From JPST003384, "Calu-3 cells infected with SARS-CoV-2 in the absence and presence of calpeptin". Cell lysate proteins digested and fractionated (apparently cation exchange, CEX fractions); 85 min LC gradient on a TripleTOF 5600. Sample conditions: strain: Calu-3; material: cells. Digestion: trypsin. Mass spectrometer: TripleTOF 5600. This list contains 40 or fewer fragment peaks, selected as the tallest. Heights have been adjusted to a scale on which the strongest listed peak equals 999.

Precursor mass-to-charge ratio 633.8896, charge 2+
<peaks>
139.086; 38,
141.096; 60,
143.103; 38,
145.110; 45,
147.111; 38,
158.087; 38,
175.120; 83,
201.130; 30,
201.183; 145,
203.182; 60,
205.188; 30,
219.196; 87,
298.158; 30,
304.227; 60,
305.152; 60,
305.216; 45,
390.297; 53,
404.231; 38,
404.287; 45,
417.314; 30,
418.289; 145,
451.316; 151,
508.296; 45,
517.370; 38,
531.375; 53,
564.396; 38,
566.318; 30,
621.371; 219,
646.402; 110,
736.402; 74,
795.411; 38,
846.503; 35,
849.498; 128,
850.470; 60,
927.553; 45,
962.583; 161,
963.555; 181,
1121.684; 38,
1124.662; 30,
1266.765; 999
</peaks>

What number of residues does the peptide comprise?
Its length is 8 residues.

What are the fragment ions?
175.120	y1
508.296	y4
621.371	y5
736.402	y6
849.498	y7
418.289	b1
531.375	b2
646.402	b3
404.231	y3-NH3
390.297	a1

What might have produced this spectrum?
(itraq8)-LLDLSVFR
Probability: 0.98
Could also be: none